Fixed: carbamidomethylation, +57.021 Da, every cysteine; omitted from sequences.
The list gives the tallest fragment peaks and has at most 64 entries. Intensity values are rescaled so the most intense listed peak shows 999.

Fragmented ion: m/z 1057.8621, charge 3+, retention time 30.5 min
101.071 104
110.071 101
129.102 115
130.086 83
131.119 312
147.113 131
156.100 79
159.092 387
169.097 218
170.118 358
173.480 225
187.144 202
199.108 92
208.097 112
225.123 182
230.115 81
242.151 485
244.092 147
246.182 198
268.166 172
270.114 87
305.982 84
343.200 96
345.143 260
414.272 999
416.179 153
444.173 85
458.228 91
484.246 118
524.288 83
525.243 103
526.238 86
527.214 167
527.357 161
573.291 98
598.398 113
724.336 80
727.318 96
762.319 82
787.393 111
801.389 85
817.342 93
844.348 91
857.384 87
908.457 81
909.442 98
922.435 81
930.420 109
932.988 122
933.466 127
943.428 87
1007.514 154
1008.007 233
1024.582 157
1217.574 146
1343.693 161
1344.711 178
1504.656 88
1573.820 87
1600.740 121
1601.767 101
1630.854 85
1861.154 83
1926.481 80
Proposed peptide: LQTDQAEASK[hydroxyisobutyryl]PTWGTQGDFSTTHALPAVK (confidence 40%)
Peaks accounted for: {"y4": 414.272, "b2": 242.151, "imm(W)": 159.092, "internal QTD": 345.143, "y19++ M+1": 1008.007, "y2": 246.182, "b2-NH3": 225.123, "internal PAV": 268.166, "y13": 1343.693, "y5": 527.357, "y10": 1024.582, "y19++": 1007.514, "internal TDQA": 416.179, "y1": 147.113, "y1-H2O": 129.102, "y6": 598.398, "imm(Q)": 101.071, "imm(H)": 110.071, "b3": 343.200, "b4": 458.228, "internal DQAE": 444.173, "y1-NH3": 130.086, "y17++": 908.457}

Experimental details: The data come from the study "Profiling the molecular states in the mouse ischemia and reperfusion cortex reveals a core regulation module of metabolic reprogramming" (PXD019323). The analysed material came from Mus musculus. Enzyme: trypsin. Fragmentation: HCD; instrument: Q Exactive Plus.